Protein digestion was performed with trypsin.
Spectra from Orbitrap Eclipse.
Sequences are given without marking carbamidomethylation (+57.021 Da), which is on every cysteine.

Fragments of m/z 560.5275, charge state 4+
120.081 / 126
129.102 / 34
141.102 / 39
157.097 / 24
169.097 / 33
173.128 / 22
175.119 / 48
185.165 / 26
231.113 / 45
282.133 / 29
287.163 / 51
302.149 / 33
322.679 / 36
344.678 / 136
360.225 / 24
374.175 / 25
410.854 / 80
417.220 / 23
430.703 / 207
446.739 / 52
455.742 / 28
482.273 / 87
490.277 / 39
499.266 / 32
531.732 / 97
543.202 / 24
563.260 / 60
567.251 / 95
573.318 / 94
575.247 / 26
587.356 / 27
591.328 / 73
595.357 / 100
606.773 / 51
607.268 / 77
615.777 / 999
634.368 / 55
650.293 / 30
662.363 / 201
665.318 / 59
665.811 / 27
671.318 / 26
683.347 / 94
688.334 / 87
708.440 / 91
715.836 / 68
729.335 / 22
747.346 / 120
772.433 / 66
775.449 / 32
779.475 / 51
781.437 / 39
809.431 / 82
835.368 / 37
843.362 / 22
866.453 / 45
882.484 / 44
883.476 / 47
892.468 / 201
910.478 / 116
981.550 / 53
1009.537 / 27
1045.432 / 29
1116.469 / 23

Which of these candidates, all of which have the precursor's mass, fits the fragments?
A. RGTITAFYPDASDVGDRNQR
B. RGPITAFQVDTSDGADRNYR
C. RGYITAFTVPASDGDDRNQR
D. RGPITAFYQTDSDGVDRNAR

C. Matched b and y ion counts: 8 for A, 1 for B, 17 for C and 2 for D.

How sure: 99%
Annotation: 120.081 (F immonium); 141.102 (internal-PA-CO); 169.097 (internal-PA); 175.119 (y(1)); 287.163 (y(4)++); 322.679 (b(6)-H2O++); 344.678 (y(5)++); 410.854 (y(11)+++); 417.220 (y(3)); 430.703 (y(7)++); 446.739 (b(8)-H2O++); 455.742 (b(8)++); 490.277 (b(4)); 531.732 (y(9)++); 543.202 (internal-PASDGD); 567.251 (y(10)++); 573.318 (y(4)); 591.328 (b(5)); 606.773 (y(11)-H2O++); 607.268 (y(11)-NH3++); 615.777 (y(11)++); 634.368 (a(6)); 662.363 (b(6)); 671.318 (y(5)-NH3); 715.836 (y(13)++); 781.437 (a(7)); 809.431 (b(7)); 843.362 (y(7)-NH3); 882.484 (a(8)); 892.468 (b(8)-H2O); 910.478 (b(8)); 1045.432 (y(9)-NH3); 1116.469 (y(10)-NH3)